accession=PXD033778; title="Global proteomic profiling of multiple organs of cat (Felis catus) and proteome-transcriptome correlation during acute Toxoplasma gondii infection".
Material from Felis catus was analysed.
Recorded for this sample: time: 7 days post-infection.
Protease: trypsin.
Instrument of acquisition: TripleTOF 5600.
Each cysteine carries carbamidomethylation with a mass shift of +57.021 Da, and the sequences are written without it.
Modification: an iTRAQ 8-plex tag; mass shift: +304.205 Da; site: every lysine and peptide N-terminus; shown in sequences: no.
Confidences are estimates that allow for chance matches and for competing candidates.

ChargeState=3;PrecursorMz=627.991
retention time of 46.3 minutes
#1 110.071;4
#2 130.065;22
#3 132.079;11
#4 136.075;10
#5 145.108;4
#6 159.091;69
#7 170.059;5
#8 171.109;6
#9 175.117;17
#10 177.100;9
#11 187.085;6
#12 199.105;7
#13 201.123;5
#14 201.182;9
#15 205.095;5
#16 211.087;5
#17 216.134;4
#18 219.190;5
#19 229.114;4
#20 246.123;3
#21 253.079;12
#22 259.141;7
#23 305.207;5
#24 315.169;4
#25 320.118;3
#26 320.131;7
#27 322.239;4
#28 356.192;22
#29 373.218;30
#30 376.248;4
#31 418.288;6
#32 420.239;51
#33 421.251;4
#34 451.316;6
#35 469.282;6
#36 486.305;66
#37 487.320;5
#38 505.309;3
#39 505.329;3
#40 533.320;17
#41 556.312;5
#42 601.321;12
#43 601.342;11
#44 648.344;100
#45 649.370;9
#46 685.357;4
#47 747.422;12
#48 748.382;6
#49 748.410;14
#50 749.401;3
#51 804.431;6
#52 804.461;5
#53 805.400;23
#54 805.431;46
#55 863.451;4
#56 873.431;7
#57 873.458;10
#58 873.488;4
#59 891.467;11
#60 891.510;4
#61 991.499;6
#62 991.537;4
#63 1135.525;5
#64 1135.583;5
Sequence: DLDVGSWGFDLPTR 99%
Mods: only the fixed ones | Chemical formula: C78[13C]7H128N21[15N]O26 | Theoretical neutral mass: 1880.9575 Da | Intensity explained: 67% | Protein match: von Willebrand factor A domain containing 5A (VWA5A, A0ABI7Z450) | Protein positions: 662-675 | Taxon: Felis catus
Fragment assignments:
159.091: immonium W
175.117: y1
177.100: int. GF-CO
199.105: int. PT
205.095: int. GF
259.141: y2-NH3
356.192: y3-NH3
373.218: y3
420.239: b1
469.282: y4-NH3
486.305: y4
505.329: a2
533.320: b2
601.321: y5
648.344: b3
747.422: b4
748.410: y6
804.431: b5
805.431: y7
873.458: b6-H2O
891.467: b6
991.499: y8